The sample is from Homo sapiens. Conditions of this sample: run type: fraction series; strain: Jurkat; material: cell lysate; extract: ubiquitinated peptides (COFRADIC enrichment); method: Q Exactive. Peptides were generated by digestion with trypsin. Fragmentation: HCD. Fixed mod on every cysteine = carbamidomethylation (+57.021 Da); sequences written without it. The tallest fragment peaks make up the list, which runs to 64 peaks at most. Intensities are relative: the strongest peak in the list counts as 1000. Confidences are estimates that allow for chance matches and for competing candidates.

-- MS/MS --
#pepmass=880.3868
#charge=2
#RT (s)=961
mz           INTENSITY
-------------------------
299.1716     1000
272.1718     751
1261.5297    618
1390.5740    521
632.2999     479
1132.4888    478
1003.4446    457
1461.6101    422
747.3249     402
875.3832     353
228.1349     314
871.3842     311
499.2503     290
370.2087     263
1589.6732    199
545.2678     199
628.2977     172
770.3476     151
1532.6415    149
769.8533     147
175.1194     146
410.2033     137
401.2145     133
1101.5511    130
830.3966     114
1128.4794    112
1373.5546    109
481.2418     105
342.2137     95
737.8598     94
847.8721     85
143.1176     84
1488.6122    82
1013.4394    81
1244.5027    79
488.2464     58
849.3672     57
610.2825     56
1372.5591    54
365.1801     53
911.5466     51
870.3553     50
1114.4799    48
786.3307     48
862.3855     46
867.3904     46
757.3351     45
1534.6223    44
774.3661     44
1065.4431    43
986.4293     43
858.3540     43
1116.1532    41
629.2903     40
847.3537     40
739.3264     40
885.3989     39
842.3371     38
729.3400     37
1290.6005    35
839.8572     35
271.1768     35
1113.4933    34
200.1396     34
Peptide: [Acetyl]-KGAAEEEQQDSGSEPR (firm, 99%)
Modified residues: acetylation on the N-terminus
Molecular formula: C69H110N22O32
Matched intensity: 84%
Observed mass: 1758.759 Da
Residues the ladder does not order: none
Annotation: b3 (299.1716), y2 (272.1718), y11 (1261.5297), y12 (1390.5740), y6 (632.2999), y10 (1132.4888), y9 (1003.4446), y13 (1461.6101), y7 (747.3249), y8 (875.3832), b2 (228.1349), precursor-H2O(2+) (871.3842), b5 (499.2503), b4 (370.2087), y15 (1589.6732), y5 (545.2678), b6 (628.2977), y14 (1532.6415), y1 (175.1194), y3 (401.2145), b10 (1128.4794), y12-NH3 (1373.5546), b5-H2O (481.2418), a4 (342.2137), a1 (143.1176), b14 (1488.6122), y11-NH3 (1244.5027), y4 (488.2464), b6-H2O (610.2825), y12-H2O (1372.5591), y10-H2O (1114.4799), y15-H2O(2+) (786.3307), b8-H2O (867.3904), b7 (757.3351), y8-NH3 (858.3540), b7-H2O (739.3264), b8 (885.3989), a7 (729.3400), a3 (271.1768), a2 (200.1396)